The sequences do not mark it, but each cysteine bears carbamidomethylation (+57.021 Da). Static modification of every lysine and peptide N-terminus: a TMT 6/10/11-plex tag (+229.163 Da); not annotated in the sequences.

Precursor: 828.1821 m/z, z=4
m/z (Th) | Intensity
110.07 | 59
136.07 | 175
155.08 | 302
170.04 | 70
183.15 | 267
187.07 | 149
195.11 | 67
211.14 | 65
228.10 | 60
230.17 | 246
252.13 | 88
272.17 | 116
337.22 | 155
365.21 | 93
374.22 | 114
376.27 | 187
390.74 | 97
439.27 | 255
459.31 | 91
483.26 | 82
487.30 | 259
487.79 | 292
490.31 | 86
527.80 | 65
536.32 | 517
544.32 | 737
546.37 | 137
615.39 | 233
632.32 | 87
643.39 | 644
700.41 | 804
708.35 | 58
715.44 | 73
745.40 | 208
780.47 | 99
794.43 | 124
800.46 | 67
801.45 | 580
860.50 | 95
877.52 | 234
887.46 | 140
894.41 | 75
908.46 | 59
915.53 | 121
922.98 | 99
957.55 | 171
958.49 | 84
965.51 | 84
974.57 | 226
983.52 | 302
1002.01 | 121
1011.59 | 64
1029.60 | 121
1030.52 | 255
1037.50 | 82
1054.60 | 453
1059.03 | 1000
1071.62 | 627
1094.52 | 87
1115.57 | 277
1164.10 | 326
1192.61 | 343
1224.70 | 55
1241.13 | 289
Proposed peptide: SGLGVGEPGPLGGSAAGESQMGLPPPPAALRPR
Posterior probability: 99%
Mods: only the fixed ones; Chemical formula: C141[13C]4H238N41[15N]O44S; Mass error: -15.4 ppm; Intensity explained: 80%; Protein: PDZ domain-containing protein GIPC1 (Gipc1, Q9Z0G0); Protein's organism: Mus musculus; Measured neutral mass: 3308.699 Da; Order not shown by the fragments: S1-G2, S14-A15, G17-E18, S19-L23, P27-R31, P32-R33
Matched peaks: 155.08: int(PG) | 183.15: int(PL-CO) | 187.07: int(GE) | 195.11: int(PP) | 211.14: int(PL) | 230.17: tag ion | 252.13: int(PGP) | 272.17: y2 | 365.21: int(PGPL) | 374.22: b2 | 390.74: y7(2+) | 439.27: y8(2+) | 459.31: a3 | 487.30: b3 | 487.79: y9(2+) | 527.80: y10-NH3(2+) | 536.32: y10(2+) | 544.32: b4 | 615.39: a5 | 643.39: b5 | 700.41: b6 | 780.47: y7 | 794.43: y15(2+) | 860.50: y8-NH3 | 877.52: y8 | 887.46: y17(2+) | 922.98: y18(2+) | 957.55: y9-NH3 | 965.51: b9-H2O | 974.57: y9 | 983.52: b9 | 1002.01: y20(2+) | 1030.52: y21(2+) | 1054.60: y10-NH3 | 1059.03: y22(2+) | 1071.62: y10 | 1115.57: y23(2+) | 1164.10: y24(2+) | 1192.61: y25(2+) | 1224.70: y12-NH3 | 1241.13: y26(2+)

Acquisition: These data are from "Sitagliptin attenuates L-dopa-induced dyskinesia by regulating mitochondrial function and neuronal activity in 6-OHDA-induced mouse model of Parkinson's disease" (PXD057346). Taxonomy: Mus musculus. Sample conditions: run type: fraction series; material: striatum; mixed conditions: vehicle + L-dopa and sitagliptin + L-dopa; fraction: fraction 07. Digest: trypsin. The instrument in this experiment was Orbitrap Exploris 240; ions were fragmented by HCD.